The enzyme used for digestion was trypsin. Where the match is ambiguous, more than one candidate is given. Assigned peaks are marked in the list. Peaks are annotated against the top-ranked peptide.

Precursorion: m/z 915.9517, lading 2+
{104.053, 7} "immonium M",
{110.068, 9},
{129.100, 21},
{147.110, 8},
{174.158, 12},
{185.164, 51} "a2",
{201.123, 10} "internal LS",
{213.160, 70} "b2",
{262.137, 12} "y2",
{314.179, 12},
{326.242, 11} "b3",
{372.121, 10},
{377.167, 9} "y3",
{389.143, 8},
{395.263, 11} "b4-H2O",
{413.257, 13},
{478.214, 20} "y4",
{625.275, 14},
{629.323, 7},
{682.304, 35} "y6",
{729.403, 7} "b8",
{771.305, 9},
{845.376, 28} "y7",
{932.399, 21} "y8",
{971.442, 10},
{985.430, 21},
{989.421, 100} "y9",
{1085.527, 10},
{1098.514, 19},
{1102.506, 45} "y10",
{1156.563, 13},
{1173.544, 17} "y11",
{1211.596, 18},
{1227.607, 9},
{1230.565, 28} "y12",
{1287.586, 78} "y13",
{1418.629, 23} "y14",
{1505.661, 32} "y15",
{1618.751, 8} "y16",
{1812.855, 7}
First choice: VLLSMGGAIGSYGFTDDK
Chance of being right: 99%
Could also be: none
Modifications: none
Molecular formula: C81H127N19O27S
Calculated monoisotopic mass: 1829.8870 Da
Bond coverage: 14 of 17
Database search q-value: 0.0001